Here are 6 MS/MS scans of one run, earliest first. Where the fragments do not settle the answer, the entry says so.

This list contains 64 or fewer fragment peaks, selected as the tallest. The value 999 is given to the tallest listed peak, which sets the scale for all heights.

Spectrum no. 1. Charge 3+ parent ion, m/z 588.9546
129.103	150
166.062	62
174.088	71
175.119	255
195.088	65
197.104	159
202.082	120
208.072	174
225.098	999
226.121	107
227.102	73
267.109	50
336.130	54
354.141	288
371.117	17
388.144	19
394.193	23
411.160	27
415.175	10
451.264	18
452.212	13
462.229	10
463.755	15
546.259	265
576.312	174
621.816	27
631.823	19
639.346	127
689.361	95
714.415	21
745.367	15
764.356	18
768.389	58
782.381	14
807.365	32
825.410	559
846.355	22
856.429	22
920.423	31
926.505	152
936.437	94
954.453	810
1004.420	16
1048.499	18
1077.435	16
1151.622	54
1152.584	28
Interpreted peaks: 714.42 y6; 926.51 y8; 463.76 y8^2+; 1151.62 y10; 576.31 y10^2+; 689.36 y12^2+; 782.38 y14^2+; 202.08 b2; 388.14 b4; 129.10 y1-H2O; 631.82 y11-H2O^2+; 745.37 y13-NH3^2+; 371.12 b4-NH3; 174.09 a2
Interpretation: NSGEPEPQPDSQRPVK (prob. 0.90)
Formula: C73H117N23O28
Precursor error: -1.1 ppm
Backbone bonds with an ion: 5 of 15

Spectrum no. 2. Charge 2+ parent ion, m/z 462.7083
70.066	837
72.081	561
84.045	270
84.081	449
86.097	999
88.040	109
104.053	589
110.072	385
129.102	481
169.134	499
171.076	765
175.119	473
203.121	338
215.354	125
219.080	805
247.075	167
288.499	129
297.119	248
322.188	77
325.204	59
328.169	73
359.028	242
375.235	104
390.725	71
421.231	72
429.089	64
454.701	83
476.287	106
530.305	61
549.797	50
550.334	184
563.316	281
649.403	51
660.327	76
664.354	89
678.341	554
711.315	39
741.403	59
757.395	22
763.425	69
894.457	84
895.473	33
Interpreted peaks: 175.12 y1; 375.24 y3; 476.29 y4; 563.32 y5; 678.34 y6; 247.08 b2; 660.33 y6-H2O; 88.04 a1; 219.08 a2; 86.10 immonium L/I; 104.05 immonium M
Interpretation: DMDSTLSR (prob. 0.99)
Formula: C35H61N11O16S
Precursor error: +0.2 ppm
Backbone bonds with an ion: 5 of 7

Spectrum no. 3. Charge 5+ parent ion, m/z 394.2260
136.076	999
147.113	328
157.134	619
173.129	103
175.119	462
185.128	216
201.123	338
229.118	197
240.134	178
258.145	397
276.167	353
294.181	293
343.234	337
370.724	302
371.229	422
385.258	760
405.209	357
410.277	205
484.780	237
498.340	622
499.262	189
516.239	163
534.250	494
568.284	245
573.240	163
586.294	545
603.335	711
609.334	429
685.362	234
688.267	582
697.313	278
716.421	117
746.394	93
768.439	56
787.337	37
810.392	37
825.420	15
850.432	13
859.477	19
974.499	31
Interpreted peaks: 175.12 y1; 276.17 y2; 609.33 y5; 746.39 y6; 859.48 y7; 974.50 y8; 410.28 b4; 294.18 b9^3+; 136.08 immonium Y
Interpretation: KIPAVGGKELDLHGLYTR (prob. 0.90)
Formula: C89H147N25O25
Precursor error: -3.2 ppm
Backbone bonds with an ion: 8 of 17
Probable co-eluting peptide: ISGLIYEETR (3+, m/z 394.21): 201.12 b2; 258.15 b3; 371.23 b4; 405.21 y3; 534.25 y4; 697.31 y5

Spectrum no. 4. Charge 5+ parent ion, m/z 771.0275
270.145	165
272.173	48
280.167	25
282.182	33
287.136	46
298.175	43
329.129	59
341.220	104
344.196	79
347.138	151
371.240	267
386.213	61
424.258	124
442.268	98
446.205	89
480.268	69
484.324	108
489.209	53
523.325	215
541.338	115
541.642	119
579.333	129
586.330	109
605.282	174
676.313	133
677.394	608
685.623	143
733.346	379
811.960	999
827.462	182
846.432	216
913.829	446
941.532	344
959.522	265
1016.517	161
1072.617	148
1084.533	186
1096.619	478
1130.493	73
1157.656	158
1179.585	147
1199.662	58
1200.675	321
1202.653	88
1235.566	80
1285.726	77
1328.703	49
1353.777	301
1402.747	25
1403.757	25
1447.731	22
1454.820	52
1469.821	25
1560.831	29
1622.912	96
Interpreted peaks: 371.24 y3; 484.32 y4; 1157.66 y10; 579.33 y10^2+; 1353.78 y12; 677.39 y12^2+; 1454.82 y13; 1622.91 y15; 811.96 y15^2+; 541.64 y15^3+; 941.53 y27^3+; 341.22 b3; 442.27 b4; 541.34 b5; 827.46 b8; 1199.66 y22-NH3^2+; 424.26 b4-H2O; 523.33 b5-H2O; 270.15 int PAT; 280.17 int TPV-H2O; 287.14 int ASQ; 298.18 int TPV; 329.13 int SQM-H2O; 347.14 int SQM
Interpretation: VIQTVASQMAPGVPGHTVTILQPATPVTIGQHHLPVR (prob. 0.90)
Formula: C172H284N50O48S
Precursor error: -0.7 ppm
Backbone bonds with an ion: 11 of 36

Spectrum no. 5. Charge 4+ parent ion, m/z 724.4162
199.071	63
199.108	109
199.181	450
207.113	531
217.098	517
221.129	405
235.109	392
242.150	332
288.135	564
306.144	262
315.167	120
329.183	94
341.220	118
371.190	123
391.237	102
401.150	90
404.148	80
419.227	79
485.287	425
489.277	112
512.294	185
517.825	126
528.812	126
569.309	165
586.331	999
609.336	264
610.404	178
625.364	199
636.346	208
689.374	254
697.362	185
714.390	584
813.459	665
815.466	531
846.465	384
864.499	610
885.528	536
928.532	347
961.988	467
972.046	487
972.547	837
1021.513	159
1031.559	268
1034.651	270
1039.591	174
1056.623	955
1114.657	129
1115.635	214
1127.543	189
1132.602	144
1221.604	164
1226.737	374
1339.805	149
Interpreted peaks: 1056.62 y9; 528.81 y9^2+; 1226.74 y11; 1339.81 y12; 885.53 y16^2+; 235.11 b2; 306.14 b3; 419.23 b4; 1039.59 y9-NH3; 217.10 b2-H2O; 288.14 b3-H2O; 207.11 a2; 391.24 a4; 329.18 int SQL; 341.22 int QLV
Interpretation: FSALASQLVHAPPVHLGIPSLHSFIKK (prob. 0.90)
Formula: C137H216N36O33
Precursor error: +0.9 ppm
Backbone bonds with an ion: 7 of 26

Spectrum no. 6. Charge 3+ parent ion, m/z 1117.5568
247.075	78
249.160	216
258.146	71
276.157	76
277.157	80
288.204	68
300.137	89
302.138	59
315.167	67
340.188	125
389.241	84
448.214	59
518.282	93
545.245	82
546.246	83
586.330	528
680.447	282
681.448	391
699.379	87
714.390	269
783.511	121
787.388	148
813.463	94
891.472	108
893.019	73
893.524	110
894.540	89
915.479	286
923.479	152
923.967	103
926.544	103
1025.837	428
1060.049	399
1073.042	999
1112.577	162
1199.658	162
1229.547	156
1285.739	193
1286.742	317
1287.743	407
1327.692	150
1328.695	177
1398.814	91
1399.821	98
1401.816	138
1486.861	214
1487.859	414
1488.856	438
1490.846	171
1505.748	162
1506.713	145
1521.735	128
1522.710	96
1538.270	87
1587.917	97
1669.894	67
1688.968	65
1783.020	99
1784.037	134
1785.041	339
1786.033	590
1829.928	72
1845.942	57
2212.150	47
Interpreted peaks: 276.16 y2; 389.24 y3; 518.28 y4; 699.38 y12^2+; 1829.93 y16; 915.48 y16^2+; 1073.04 y19^2+; 277.16 b2; 1521.74 b13; 1538.27 b27^2+; 258.15 y2-H2O; 586.33 y10-H2O^2+; 249.16 a2; 340.19 int LPE
Interpretation: YLPELM[+15.9949]AEKDSLDPSFTHAMQLLSVEIEK (prob. 0.80); alternatively YLPELMAEKDSLDPSFTHAM[+15.9949]QLLSVEIEK (prob. 0.05)

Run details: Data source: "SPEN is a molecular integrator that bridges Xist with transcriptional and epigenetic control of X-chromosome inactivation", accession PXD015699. Species sampled: Mus musculus. The study asks how the Xist-binding protein SPEN mediates gene silencing during X-chromosome loss of activity in mouse embryos and embryonic stem cells. Proteomics after GFP-trap pull-down from nuclear extracts was used to identify protein partners of SPEN's SPOC domain. Experimental condition: material: nuclear extract; extract: GFP-trap immunoprecipitate. Cleaved with trypsin. Instrument = Q Exactive HF-X; fragmentation = HCD.